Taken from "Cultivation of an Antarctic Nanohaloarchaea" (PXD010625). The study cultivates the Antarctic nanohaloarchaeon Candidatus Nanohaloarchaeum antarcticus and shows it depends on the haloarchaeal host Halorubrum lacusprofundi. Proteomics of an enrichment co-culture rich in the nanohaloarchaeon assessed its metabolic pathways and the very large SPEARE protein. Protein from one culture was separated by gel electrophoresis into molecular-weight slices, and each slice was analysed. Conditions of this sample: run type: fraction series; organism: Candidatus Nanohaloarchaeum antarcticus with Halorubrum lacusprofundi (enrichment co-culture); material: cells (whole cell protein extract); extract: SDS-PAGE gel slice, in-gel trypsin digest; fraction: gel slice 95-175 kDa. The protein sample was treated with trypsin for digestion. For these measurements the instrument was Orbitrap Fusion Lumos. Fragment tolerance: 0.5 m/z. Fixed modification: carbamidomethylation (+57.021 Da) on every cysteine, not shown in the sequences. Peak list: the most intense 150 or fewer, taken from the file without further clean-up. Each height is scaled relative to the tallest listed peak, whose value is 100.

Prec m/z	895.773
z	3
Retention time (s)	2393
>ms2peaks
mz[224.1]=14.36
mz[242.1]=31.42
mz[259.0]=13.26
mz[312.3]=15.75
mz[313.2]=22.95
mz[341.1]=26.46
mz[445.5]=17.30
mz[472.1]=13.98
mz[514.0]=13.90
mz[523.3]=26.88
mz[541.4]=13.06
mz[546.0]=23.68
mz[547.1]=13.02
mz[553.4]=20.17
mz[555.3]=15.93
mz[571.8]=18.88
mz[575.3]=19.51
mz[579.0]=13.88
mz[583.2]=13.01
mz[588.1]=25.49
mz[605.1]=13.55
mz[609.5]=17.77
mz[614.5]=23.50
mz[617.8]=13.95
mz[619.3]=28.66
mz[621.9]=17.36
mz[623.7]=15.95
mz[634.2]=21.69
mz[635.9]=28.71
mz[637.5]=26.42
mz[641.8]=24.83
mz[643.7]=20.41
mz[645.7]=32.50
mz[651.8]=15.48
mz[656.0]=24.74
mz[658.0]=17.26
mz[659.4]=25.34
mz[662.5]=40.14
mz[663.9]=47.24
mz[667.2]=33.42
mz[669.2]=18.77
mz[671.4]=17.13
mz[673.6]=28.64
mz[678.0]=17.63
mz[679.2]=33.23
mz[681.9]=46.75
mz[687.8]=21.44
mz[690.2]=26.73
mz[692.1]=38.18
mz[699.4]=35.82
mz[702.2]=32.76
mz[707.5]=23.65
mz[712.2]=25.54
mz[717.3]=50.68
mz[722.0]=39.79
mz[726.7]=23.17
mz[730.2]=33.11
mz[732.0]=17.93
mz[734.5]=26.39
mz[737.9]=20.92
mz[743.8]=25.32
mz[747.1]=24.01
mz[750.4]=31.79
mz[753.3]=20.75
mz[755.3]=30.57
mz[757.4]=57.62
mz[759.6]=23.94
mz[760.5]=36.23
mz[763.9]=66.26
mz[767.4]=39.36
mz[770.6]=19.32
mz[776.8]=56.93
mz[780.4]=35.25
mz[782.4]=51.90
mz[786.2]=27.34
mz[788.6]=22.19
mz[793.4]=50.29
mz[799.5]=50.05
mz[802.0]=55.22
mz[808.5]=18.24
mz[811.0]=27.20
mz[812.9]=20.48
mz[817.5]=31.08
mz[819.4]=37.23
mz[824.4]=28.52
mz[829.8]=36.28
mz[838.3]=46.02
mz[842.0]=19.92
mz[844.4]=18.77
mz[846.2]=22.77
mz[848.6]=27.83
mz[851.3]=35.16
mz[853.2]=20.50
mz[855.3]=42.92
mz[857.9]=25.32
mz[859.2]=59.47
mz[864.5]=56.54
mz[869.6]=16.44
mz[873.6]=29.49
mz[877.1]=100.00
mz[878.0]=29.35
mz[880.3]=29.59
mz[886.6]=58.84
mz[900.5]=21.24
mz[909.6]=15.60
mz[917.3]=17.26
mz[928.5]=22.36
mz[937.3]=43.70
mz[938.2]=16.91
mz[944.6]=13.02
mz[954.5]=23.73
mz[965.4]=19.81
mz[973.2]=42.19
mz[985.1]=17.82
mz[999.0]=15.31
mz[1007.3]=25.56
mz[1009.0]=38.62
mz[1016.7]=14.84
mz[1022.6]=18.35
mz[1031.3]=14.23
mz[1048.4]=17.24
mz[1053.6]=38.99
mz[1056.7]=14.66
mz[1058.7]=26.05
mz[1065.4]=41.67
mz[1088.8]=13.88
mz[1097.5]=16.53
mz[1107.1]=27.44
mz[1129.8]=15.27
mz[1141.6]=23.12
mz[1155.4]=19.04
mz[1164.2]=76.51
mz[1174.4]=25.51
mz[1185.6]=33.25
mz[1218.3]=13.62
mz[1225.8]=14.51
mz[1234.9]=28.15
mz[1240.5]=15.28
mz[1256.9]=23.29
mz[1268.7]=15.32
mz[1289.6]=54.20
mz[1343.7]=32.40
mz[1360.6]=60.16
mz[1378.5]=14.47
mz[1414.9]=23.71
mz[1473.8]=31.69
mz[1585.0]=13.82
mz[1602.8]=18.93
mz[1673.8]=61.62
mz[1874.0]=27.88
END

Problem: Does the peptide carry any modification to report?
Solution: None.

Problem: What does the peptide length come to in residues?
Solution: 26 residues long.

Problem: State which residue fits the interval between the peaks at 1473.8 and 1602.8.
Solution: Gap 129.0: glutamate (E), residue mass 129.0.

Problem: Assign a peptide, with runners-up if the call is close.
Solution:
#1 GTTVPTIAASIAELADEHDMSTEAVR [secure]

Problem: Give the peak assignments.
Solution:
mz,ion
575.3,y5
662.5,y6
793.4,y7
523.3,y9^2
1289.6,y11
1360.6,y12
1473.8,y13
1602.8,y14
802.0,y14^2
1673.8,y15
1874.0,y17
937.3,y17^2
973.2,y18^2
1065.4,y20^2
1164.2,y22^2
877.1,y25^3

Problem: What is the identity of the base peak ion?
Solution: m/z 877.1 is due to y25^3, that is, the last 25 residues (TTVPTIAASIAELADEHDMSTEAVR), charge 3+.

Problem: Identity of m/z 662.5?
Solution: The peak at m/z 662.5 is assigned to y6, which represents the last 6 residues (STEAVR), charge 1+.